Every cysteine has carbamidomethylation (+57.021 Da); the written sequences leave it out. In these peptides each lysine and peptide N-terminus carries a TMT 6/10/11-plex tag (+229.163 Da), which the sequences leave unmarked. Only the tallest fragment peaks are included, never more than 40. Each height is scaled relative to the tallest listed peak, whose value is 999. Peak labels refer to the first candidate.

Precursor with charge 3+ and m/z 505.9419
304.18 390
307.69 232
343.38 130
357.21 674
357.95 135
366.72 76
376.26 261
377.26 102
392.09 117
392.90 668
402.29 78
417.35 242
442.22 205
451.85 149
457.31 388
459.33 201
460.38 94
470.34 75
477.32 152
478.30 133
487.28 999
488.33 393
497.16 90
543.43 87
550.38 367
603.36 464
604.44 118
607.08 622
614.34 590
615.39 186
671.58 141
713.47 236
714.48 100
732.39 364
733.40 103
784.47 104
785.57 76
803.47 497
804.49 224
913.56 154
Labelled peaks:
y8++	487.28
b5++	357.21
b6++	392.90
b9++	607.08
b4+	614.34
y6+	803.47
y4+	603.36
y2+	304.18
b7++	457.31
b8++	550.38
y5+	732.39
y3+	417.35
b5+	713.47
y6+ isotope	804.49
b4+ isotope	615.39
b7+	913.56
y7++	451.85
b10++	671.58
y4+ isotope	604.44
b6+	784.47
y5+ isotope	733.40
b5+ isotope	714.48
b3+	543.43
y6++	402.29
y5++	366.72
Best candidate: NAQAVAEWLER
Estimated probability: 0.99
Other possibilities: -
Calculated monoisotopic mass: 1514.8044 Da | From protein: O-acetylhomoserine/O-acetylserine sulfhydrylase (Synpcc7942_0370, Q31RB7) | Location: 305-315 | Taxon: Synechococcus elongatus | Measured neutral mass: 1514.804 Da | Order not shown by the fragments: N1-Q3

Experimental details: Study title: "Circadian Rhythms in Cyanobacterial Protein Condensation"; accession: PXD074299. The sample is from Synechococcus elongatus PCC 7942 = FACHB-805. Sample details: strain: PCC 7942; time: dawn; extract: soluble supernatant fraction. Protease used: trypsin. The fragmentation method was CID, and the measurements were made on Orbitrap Fusion Lumos. Fragment masses are of low resolution, good to about 0.5 m/z.